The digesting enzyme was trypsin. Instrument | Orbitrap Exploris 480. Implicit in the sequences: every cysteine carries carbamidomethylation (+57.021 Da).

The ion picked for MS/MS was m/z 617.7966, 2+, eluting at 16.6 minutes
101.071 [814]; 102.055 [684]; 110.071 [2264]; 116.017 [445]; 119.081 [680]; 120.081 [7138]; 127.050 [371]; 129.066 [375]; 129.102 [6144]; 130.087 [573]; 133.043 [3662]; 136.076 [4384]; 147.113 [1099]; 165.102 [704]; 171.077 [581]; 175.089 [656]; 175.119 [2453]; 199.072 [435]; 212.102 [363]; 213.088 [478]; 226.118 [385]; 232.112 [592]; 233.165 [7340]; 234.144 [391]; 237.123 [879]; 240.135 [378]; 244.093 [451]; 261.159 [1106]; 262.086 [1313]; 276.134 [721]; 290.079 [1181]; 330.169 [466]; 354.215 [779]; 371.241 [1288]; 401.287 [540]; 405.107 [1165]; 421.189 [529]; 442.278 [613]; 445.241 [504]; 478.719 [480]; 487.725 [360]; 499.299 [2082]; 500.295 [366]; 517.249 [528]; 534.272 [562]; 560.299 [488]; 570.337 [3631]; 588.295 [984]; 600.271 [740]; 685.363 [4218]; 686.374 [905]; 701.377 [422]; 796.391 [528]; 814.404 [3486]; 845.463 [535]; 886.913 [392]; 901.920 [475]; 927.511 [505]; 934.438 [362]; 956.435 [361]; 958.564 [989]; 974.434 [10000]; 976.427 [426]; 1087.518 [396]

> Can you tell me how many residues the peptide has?
It has 11 residues.

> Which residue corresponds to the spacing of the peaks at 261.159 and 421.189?
The spacing comes out at 160.030. That corresponds to cysteine (C) with carbamidomethylation, residue mass 160.031.

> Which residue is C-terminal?
Arginine, i.e. R.

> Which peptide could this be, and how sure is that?
- FICEDAGAPVR | 0.99

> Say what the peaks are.
| m/z | ion |
|---|---|
| 974.434 | y9+ |
| 233.165 | a2+ |
| 120.081 | Imm-F |
| 685.363 | y7+ |
| 133.043 | Imm-C(cam) |
| 570.337 | y6+ |
| 814.404 | y8+ |
| 175.119 | y1+ |
| 499.299 | y5+ |
| 262.086 | int CE-CO |
| 371.241 | y3+ |
| 290.079 | int CE |
| 405.107 | int CED |
| 261.159 | b2+ |
| 101.071 | int AG-CO |
| 354.215 | y3-NH3+ |
| 102.055 | Imm-E |
| 442.278 | y4+ |
| 421.189 | b3+ |
| 796.391 | y8-H2O+ |
| 478.719 | y9-H2O++ |
| 244.093 | int DAG |
| 1087.518 | y10+ |
| 226.118 | int GAP |
| 129.066 | int AG |
| 487.725 | y9++ |

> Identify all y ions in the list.
y1, y3, y4, y5, y6, y7, y8, y9 and y10.

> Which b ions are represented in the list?
b2 and b3.